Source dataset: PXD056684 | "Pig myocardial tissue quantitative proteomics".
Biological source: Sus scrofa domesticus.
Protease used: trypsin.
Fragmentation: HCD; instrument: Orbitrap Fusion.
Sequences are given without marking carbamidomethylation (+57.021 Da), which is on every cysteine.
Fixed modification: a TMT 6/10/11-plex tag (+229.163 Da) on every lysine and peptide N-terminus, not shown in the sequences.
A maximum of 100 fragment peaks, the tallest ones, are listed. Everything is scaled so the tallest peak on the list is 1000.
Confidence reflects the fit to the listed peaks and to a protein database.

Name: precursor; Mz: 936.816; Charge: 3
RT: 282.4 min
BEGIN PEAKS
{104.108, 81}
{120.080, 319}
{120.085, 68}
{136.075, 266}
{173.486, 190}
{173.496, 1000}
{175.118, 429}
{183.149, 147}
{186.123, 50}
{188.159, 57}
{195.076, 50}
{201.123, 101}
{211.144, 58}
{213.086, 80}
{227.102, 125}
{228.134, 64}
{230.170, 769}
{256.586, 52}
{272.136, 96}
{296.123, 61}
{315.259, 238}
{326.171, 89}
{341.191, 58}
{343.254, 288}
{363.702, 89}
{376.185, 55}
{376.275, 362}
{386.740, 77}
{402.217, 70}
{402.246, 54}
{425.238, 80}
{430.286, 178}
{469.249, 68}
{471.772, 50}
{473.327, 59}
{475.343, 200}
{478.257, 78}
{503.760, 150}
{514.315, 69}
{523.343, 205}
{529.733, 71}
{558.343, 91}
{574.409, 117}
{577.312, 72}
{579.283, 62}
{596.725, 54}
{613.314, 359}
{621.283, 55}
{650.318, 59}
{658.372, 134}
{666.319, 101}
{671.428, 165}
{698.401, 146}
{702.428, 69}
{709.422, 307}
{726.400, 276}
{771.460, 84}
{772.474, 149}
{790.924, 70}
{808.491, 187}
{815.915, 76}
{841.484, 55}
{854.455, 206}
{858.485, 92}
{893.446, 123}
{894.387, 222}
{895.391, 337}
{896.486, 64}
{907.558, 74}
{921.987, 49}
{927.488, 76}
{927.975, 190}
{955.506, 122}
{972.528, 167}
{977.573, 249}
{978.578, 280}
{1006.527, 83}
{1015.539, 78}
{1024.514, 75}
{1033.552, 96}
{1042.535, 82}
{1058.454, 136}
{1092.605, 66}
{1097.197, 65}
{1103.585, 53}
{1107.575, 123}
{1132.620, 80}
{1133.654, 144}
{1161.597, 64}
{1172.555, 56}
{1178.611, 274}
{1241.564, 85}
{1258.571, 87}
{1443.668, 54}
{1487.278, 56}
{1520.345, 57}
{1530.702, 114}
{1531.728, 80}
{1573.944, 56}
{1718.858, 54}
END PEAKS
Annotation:
  230.170 whole tag
  175.118 y1
  613.314 b4
  120.080 Imm-F
  726.400 b5
  1178.611 y10
  854.455 b6
  698.401 a5
  893.446 y7
  1107.575 y9
  955.506 b7
  666.319 y5
  272.136 y2-H2O
  1006.527 y8
  1042.535 b8
  1024.514 b8-H2O
  402.217 b2
  1161.597 y10-NH3
  376.185 int FLD
Proposed peptides:
- DGPNIQTSFLDNVATLNIFQTDR	0.99
Theoretical neutral mass: 2807.4293 Da | Explained intensity: 28% | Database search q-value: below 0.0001